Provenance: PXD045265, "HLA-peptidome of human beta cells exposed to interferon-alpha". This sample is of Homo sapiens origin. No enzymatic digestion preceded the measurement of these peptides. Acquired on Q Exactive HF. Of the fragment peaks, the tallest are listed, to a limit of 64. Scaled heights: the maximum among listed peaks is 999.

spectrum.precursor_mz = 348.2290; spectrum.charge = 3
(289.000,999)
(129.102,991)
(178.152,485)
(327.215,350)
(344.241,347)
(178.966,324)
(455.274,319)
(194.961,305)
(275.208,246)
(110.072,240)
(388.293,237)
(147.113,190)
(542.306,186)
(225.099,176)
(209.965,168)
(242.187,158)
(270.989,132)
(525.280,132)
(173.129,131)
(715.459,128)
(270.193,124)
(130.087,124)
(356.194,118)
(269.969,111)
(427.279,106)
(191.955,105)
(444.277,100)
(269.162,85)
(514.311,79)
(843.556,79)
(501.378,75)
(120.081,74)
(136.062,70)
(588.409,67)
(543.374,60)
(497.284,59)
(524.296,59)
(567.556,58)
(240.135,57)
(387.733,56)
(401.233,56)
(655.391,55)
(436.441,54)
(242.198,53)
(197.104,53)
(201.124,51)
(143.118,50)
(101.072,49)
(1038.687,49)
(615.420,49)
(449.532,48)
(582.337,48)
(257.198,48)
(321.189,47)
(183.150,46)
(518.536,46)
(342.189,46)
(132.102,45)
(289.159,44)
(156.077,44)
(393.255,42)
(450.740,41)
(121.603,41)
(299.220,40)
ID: RIGQSLLKK
Probability: 99%
Calculated monoisotopic mass: 1041.6659 Da | Precursor error: -0.7 ppm | Backbone bonds with an ion: 7 of 8 | Organism: Homo sapiens | Neutral mass: 1041.665 Da
Labelled peaks: 129.102: y1-18; 327.215: b3; 455.274: b4; 275.208: y2; 388.293: y3; 147.113: y1; 542.306: b5; 525.280: b5-17; 270.193: b2; 130.087: y1-17; 427.279: a4; 514.311: a5; 501.378: y4; 588.409: y5; 524.296: b5-18; 655.391: b6; 242.198: a2; 101.072: Imm-Q; 257.198: y2-18; 299.220: a3